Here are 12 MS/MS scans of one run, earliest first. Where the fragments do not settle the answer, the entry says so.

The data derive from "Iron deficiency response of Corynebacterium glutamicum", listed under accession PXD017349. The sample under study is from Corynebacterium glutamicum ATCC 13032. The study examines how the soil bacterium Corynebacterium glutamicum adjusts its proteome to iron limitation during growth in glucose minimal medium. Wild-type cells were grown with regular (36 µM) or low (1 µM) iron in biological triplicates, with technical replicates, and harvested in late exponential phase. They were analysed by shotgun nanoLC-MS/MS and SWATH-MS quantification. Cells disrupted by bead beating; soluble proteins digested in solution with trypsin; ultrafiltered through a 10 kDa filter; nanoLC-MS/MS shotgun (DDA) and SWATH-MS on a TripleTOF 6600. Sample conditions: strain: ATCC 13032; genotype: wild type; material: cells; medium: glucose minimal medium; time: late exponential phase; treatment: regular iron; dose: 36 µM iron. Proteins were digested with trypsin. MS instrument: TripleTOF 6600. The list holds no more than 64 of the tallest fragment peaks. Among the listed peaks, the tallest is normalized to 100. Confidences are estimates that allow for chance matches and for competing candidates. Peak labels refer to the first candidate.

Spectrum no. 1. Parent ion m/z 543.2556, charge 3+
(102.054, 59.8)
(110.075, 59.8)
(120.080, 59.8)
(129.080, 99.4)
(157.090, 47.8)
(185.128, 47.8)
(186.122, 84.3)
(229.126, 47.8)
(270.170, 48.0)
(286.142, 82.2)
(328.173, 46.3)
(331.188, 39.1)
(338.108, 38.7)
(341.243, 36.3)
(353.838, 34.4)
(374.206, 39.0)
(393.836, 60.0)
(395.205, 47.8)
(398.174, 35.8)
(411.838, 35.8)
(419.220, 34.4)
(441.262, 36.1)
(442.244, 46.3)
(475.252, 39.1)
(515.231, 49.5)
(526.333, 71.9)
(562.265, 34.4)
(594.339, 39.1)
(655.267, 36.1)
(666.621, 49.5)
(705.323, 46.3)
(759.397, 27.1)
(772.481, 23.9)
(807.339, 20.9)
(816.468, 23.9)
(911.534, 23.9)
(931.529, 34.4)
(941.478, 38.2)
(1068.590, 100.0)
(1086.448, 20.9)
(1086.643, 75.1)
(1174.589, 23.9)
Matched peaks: none made
Peptide candidates: not identified

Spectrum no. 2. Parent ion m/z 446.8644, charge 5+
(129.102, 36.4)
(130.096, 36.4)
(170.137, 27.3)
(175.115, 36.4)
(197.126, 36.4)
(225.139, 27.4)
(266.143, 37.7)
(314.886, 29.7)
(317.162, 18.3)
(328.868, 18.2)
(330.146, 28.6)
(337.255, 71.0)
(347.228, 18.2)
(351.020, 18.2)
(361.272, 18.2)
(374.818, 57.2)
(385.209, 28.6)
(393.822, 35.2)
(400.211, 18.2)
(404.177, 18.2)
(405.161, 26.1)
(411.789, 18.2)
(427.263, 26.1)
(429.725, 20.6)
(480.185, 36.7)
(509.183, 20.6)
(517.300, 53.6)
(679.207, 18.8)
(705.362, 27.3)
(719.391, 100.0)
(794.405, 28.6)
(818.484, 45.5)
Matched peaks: none made
Peptide candidates: no peptide assigned

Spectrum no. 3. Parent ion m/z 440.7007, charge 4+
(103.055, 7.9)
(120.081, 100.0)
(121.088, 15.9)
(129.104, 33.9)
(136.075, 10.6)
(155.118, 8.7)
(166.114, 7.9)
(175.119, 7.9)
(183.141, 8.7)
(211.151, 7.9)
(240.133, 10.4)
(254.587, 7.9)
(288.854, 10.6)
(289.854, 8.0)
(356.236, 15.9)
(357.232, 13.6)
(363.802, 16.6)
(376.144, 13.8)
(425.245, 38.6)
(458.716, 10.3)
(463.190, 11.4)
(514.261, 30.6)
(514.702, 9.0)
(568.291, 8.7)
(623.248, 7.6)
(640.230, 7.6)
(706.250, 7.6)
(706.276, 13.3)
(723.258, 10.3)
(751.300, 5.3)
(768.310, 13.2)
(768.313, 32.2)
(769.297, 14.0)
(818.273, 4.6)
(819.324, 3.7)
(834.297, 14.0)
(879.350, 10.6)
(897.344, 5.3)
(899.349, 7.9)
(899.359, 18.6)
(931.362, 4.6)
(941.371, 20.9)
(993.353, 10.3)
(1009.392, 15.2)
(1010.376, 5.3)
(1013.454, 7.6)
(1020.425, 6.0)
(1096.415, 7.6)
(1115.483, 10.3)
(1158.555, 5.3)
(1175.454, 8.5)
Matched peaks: none made
Peptide candidates: unidentified

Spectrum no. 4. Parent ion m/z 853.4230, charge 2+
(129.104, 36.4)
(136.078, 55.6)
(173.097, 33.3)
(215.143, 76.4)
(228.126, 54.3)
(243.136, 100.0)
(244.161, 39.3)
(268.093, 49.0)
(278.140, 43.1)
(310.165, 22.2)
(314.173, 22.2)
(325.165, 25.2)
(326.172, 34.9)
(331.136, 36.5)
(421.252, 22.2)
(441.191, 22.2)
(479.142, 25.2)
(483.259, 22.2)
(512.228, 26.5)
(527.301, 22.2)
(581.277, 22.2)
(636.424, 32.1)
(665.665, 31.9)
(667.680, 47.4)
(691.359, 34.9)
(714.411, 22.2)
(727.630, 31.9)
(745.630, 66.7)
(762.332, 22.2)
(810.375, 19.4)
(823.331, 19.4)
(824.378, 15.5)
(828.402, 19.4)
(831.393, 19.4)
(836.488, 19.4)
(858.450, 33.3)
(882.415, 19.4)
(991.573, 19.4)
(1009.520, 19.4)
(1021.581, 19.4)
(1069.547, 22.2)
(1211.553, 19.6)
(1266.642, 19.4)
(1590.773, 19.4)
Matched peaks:
ion	m/z
immonium Y	136.078
a2	215.143
b2	243.136
b3	314.173
b8-NH3	831.393
y7	858.450
Peptide candidates:
1) IEAYSGLNSFNYLSK, 30%
2) none of these, 70%

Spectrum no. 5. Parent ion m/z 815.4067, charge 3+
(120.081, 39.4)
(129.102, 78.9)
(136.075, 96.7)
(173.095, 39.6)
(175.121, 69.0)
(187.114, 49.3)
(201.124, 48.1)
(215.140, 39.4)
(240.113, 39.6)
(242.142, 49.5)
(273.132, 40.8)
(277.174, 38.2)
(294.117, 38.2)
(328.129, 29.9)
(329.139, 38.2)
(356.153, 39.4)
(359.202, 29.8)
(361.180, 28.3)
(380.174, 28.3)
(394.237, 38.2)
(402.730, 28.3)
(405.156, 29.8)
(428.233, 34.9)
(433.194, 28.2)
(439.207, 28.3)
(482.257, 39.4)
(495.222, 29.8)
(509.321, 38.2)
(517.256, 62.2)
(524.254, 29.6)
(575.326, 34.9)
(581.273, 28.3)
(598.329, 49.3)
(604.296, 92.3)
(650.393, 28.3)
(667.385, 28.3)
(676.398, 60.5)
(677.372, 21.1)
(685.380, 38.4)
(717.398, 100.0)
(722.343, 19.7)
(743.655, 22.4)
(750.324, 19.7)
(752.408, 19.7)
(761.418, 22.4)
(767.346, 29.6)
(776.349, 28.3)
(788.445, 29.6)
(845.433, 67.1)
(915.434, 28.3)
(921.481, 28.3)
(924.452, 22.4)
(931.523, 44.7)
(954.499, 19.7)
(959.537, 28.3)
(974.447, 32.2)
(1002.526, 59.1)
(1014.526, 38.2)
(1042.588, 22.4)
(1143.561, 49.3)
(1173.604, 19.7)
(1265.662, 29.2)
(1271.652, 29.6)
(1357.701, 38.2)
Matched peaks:
ion	m/z
immonium Y	136.075
y1	175.121
y7²⁺	359.202
y7	717.398
Peptide candidates:
1) GLYDNGYMIKETTLGAISPSTGR, 55%
2) none of these, 45%

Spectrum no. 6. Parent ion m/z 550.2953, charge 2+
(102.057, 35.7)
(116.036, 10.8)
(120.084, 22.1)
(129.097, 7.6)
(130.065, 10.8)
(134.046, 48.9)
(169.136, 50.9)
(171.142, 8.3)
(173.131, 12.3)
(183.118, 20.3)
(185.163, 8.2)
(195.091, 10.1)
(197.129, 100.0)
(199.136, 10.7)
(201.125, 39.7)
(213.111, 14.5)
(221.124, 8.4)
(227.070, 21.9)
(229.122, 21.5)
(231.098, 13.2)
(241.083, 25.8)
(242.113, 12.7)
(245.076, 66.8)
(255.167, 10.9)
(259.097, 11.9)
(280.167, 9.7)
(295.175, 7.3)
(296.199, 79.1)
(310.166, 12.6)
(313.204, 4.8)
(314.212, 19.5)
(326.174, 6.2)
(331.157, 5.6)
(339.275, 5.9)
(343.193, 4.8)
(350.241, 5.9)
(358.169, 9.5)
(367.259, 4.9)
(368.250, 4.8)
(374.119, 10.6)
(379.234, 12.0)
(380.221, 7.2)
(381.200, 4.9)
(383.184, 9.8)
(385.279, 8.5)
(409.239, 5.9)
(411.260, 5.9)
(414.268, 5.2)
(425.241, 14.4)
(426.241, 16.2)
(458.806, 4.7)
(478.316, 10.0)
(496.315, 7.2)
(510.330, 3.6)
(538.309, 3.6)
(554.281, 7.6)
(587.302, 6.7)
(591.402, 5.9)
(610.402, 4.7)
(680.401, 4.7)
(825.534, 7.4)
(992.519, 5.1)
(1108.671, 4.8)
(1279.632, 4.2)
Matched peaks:
ion	m/z
y1-H2O	116.036
y1	134.046
a2	173.131
b2	201.125
y2-H2O	245.076
b3-H2O	296.199
b3	314.212
y3-H2O	374.119
PVVE internal	425.241
b5	510.330
PVVEE internal	554.281
Peptide candidates:
1) ISLVPVVEED, 50%
2) none of these, 50%

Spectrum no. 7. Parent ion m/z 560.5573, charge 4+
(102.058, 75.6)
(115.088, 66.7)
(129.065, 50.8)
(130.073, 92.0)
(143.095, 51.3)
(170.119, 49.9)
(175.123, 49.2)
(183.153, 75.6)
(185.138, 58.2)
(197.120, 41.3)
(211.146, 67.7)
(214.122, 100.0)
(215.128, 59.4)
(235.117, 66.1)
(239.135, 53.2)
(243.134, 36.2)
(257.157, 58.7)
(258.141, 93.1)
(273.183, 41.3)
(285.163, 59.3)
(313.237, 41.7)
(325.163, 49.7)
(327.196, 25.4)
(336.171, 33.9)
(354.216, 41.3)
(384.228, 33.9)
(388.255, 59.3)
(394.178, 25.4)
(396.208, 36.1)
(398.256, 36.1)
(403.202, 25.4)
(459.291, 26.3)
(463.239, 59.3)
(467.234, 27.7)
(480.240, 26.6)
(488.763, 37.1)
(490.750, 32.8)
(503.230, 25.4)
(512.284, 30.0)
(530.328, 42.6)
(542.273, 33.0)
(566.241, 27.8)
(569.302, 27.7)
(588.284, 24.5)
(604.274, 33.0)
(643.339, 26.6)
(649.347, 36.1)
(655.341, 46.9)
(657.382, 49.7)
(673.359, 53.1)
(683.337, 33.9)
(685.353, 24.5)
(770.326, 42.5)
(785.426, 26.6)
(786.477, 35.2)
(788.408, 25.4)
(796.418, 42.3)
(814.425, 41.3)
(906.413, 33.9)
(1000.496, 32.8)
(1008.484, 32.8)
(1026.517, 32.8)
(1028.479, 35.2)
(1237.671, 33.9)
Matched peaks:
ion	m/z
b2	243.134
y5-NH3²⁺	257.157
y2-NH3	258.141
y3	388.255
y4	459.291
b8-H2O²⁺	463.239
y5	530.328
b6-H2O	673.359
b7-H2O	788.408
b9-H2O	1026.517
Peptide candidates:
1) EITPHIDHTLPLAEAAAALQK, 60%
2) none of these, 40%

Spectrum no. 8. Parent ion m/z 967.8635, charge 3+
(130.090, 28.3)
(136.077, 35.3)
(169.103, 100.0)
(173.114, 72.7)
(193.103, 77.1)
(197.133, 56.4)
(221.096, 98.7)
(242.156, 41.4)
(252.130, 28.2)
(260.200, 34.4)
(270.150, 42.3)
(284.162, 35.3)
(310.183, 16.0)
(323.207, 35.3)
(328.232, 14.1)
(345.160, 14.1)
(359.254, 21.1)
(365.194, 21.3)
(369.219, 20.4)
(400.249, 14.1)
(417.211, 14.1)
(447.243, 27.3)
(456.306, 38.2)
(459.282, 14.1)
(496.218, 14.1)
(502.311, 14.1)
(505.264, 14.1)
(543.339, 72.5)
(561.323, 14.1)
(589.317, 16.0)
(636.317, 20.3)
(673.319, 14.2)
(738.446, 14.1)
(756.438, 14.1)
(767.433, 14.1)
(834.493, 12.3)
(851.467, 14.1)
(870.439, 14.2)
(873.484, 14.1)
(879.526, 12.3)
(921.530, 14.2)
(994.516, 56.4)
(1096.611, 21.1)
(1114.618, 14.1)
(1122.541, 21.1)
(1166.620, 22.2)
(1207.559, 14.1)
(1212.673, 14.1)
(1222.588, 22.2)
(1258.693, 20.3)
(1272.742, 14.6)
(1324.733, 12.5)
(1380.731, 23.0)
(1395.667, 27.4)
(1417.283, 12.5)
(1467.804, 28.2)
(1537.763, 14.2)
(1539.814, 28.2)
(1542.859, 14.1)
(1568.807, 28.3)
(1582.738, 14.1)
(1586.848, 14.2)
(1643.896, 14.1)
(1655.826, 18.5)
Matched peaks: none made
Peptide candidates: none found

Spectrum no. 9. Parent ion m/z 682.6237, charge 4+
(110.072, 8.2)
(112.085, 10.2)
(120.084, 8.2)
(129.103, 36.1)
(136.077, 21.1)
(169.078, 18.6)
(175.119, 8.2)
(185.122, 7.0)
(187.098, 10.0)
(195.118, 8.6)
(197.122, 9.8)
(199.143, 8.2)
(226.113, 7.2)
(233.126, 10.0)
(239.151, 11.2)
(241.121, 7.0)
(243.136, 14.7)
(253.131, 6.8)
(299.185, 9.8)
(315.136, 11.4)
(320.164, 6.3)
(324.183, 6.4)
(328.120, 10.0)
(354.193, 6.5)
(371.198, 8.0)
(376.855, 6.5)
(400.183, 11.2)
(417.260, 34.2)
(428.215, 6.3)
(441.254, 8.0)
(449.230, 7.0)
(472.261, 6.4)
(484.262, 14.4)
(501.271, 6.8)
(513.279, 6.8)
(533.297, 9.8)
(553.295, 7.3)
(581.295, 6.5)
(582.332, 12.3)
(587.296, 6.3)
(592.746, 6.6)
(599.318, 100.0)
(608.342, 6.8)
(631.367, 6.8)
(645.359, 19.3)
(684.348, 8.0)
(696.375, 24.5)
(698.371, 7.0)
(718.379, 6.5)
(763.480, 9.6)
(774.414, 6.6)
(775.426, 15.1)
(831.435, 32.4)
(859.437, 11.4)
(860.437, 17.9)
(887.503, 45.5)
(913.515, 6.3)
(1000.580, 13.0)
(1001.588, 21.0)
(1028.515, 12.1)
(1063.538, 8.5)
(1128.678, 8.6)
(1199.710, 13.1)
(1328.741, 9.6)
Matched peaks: none made
Peptide candidates: not identified

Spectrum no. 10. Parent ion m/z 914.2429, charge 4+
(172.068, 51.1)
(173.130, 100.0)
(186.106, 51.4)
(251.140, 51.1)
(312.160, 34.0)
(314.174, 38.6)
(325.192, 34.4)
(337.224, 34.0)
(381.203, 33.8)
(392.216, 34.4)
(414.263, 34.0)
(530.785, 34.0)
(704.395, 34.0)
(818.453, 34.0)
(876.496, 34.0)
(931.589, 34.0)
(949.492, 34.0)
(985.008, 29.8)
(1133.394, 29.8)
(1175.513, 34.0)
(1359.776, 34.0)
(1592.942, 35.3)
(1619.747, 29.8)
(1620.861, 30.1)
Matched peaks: none made
Peptide candidates: unassigned

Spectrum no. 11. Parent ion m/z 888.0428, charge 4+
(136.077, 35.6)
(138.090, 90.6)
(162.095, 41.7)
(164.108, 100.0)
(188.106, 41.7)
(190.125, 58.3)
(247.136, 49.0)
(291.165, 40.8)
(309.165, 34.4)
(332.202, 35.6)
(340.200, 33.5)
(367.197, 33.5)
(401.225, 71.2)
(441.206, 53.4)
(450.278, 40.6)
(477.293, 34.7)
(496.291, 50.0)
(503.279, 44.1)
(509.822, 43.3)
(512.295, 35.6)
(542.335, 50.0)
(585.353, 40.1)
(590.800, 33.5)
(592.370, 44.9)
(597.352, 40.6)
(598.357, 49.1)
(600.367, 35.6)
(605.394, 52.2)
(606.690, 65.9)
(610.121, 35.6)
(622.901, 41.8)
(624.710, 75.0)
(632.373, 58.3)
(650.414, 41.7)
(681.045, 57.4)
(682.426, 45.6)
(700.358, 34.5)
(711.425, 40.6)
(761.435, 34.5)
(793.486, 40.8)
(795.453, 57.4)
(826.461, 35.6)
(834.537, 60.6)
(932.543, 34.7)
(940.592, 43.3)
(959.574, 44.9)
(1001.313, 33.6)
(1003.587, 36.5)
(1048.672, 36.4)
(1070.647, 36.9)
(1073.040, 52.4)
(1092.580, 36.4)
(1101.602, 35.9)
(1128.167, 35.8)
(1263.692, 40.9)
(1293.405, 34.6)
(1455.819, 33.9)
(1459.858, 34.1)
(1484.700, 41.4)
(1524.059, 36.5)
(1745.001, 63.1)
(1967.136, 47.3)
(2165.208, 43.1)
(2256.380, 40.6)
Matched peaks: none made
Peptide candidates: unidentified

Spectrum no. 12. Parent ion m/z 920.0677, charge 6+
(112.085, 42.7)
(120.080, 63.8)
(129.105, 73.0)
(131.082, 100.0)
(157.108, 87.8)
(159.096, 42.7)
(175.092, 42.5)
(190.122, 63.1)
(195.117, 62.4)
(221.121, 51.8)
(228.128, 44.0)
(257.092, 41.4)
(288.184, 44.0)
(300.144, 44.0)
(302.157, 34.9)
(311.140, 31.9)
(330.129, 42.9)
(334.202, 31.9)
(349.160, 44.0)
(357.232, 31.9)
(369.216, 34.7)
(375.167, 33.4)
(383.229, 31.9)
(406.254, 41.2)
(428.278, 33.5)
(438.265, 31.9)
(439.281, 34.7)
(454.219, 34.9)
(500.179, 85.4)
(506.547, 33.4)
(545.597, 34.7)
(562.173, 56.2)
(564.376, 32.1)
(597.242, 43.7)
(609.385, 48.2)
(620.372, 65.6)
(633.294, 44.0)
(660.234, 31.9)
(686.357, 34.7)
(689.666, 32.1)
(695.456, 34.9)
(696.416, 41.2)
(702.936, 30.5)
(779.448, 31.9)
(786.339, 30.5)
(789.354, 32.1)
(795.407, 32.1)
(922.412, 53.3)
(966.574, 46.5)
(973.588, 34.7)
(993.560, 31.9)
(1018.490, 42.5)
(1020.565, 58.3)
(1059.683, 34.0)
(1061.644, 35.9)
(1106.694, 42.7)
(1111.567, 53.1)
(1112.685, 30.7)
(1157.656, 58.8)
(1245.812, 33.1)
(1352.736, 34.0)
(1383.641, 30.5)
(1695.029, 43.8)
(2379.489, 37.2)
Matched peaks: none made
Peptide candidates: not identified